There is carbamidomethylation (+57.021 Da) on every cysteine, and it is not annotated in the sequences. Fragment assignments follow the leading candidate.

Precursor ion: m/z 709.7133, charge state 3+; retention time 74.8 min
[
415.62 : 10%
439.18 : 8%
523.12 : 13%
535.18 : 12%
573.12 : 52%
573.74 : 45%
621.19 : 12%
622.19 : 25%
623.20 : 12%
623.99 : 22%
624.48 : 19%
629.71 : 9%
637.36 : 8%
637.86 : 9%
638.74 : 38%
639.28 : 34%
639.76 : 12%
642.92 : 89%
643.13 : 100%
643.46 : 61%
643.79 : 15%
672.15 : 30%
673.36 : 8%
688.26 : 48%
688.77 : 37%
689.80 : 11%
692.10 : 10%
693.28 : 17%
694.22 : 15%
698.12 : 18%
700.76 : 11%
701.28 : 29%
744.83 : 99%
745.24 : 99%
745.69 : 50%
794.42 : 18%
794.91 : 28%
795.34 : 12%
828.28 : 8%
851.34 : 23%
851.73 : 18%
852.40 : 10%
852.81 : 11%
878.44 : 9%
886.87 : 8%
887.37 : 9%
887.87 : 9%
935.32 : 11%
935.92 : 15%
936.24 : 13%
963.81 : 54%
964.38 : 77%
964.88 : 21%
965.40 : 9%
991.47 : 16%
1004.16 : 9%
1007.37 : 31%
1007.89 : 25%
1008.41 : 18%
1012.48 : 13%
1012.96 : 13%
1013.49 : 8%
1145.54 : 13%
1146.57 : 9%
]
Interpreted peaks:
y5 535.18
y7 693.28
y11 1145.54
y11++ 573.12
y12++ 638.74
y13++ 688.26
y14++ 745.24
y15++ 794.42
y17++ 886.87
y18++ 935.92
y19++ 964.38
y19+++ 643.13
y20++ 1007.37
y20+++ 672.15
b7-H2O 621.19
b7-NH3 622.19
b9 or y16++ 851.34
b7-NH3 13C 623.20
y11 13C 1146.57
Rank 1: LSGPANVLVMPAFHSASISTK (high)
Modified residues: none
Theoretical neutral mass: 2126.1194 Da
Matched intensity: 40%
Bonds covered: 11 of 20
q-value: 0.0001
Measured neutral mass: 2126.118 Da
Order not fixed by the main ion series: A5-N6, P11-H14, S15-A16, S17-K21

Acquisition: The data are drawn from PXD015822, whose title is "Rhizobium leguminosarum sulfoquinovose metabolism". Species: Rhizobium cf. leguminosarum. Recorded for this sample: material: whole cell lysate; treatment: sulfoquinovose. Digest: trypsin. Instrument used: LTQ Orbitrap Elite. Fragmentation used: CID. MS2 resolution: low (0.5 m/z tolerance).